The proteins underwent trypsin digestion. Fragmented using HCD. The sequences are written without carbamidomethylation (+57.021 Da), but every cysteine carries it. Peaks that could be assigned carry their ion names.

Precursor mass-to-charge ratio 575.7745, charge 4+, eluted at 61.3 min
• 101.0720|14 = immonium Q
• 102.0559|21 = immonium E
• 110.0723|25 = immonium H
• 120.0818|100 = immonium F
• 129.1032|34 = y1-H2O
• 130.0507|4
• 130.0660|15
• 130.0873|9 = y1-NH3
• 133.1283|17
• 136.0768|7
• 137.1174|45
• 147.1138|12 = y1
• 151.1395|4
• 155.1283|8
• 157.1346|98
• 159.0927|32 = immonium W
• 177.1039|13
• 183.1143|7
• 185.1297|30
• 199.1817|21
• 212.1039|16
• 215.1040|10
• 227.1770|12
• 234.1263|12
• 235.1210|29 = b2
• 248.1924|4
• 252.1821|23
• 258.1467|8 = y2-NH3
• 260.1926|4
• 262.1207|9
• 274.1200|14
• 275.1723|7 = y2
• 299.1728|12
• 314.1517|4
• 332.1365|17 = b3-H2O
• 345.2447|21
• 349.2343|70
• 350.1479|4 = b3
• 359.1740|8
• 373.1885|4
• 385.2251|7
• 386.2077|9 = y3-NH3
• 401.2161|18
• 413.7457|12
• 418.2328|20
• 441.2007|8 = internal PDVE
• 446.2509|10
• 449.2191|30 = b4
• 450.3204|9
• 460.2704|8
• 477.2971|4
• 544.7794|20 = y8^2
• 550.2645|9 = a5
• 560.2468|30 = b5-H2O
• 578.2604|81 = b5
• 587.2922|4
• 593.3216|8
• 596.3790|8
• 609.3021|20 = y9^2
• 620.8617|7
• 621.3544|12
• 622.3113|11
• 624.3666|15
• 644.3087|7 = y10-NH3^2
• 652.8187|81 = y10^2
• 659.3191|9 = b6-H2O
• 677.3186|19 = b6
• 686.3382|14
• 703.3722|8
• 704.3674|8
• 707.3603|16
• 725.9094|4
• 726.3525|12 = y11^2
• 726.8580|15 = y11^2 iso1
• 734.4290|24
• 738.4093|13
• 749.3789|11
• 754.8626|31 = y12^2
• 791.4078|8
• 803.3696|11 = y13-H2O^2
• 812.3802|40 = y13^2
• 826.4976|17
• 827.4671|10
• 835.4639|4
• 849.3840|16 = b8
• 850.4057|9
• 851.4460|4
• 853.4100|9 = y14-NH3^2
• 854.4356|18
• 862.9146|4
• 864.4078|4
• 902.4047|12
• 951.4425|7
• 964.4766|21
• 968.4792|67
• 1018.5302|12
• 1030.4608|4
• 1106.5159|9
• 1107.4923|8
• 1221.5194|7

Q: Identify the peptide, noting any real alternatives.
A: HPDVEVDGFSELRWDDQQK
ID confidence: very high
Next best: n/a